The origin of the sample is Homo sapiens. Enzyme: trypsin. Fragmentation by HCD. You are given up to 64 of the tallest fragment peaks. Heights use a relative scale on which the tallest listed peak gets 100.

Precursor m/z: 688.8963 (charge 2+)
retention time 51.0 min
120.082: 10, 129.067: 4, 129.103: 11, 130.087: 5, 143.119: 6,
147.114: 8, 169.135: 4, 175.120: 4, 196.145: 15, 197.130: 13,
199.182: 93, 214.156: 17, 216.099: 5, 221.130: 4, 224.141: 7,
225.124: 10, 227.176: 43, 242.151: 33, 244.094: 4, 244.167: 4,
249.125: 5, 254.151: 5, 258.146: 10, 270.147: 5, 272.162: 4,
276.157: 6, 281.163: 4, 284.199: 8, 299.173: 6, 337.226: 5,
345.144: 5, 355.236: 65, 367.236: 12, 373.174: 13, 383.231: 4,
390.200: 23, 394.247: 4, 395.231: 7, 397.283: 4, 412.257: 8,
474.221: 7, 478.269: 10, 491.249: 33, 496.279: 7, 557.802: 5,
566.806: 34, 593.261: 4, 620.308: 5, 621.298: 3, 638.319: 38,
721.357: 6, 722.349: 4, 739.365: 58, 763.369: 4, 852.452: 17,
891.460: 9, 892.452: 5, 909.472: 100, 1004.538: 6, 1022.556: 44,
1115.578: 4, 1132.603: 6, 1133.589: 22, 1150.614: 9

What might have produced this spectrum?
* IIQLGLTFTNEK 99%

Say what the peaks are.
909.472 -> y8, 199.182 -> a2, 355.236 -> b3, 739.365 -> y6, 1022.556 -> y9, 227.176 -> b2, 638.319 -> y5, 566.806 -> y10-H2O^2+, 242.151 -> internal IQ, 491.249 -> y4, 390.200 -> y3, 1133.589 -> y10-NH3, 852.452 -> y7, 214.156 -> internal IQ-CO, 373.174 -> y3-NH3, 129.103 -> y1-H2O, 120.082 -> imm(F), 258.146 -> y2-H2O, 1150.614 -> y10, 891.460 -> y8-H2O, 147.114 -> y1, 412.257 -> internal IQLG, 284.199 -> internal LGL, 474.221 -> y4-NH3, 299.173 -> internal QLG, 276.157 -> y2, 1132.603 -> y10-H2O, 1004.538 -> y9-H2O, 721.357 -> y6-H2O, 892.452 -> y8-NH3, 130.087 -> y1-NH3, 620.308 -> y5-H2O, 345.144 -> internal TNE, 216.099 -> internal TN, 254.151 -> internal GLT-H2O, 337.226 -> b3-H2O, 249.125 -> internal TF, 221.130 -> internal TF-CO, 244.094 -> internal NE, 272.162 -> internal GLT